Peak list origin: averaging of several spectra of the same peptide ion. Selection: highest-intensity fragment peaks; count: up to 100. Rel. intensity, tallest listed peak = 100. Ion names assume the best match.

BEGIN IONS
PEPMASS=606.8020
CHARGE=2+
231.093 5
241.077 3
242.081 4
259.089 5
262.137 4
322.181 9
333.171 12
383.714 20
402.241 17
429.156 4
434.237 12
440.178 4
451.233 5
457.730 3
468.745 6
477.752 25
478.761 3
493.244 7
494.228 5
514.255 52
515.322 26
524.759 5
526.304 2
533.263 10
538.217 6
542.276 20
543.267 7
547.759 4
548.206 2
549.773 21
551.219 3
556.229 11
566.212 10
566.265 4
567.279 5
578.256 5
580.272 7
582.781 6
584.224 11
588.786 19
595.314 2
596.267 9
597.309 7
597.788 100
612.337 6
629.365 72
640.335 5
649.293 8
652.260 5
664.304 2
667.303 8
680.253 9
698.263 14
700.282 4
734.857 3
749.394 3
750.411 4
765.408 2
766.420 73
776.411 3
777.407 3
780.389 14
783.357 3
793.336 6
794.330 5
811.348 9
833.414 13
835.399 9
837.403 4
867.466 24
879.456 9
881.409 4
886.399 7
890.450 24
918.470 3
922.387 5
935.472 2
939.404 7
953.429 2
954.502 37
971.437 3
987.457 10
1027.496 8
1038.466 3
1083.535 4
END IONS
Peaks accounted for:
402.241	y3 +QVR
515.322	y4 +I
629.365	y5 +N
766.420	y6 +H
383.714	y6++
867.466	y7 +T
434.237	y7++
954.502	y8 +S
477.752	y8++
1083.535	y9 +E
542.276	y9++
259.089	b2 +EE
584.224	b5 +STH
698.263	b6 +N
811.348	b7 +I
939.404	b8 +Q
1038.466	b9 +V
612.337	y5-NH3
749.394	y6-NH3
468.745	y8-H2O++
533.263	y9-H2O++
241.077	b2-H2O
429.156	b4-H2O
566.212	b5-H2O
680.253	b6-H2O
793.336	b7-H2O
794.330	b7-NH3
922.387	b8-NH3
231.093	a2
556.229	a5
783.357	a7
597.788	p-H2O++
440.178	internal-STHN
493.244	internal-HNIQ
Possible peptides:
  EESTHNIQVR - 99%
Modified residues: none
Chemical formula: C49H81N17O19
Calculated monoisotopic mass: 1211.5895 Da
Backbone bonds with an ion: 9 of 9
Order not shown by the fragments: none

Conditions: organism=Zea mays. Method used for fragmentation: CID.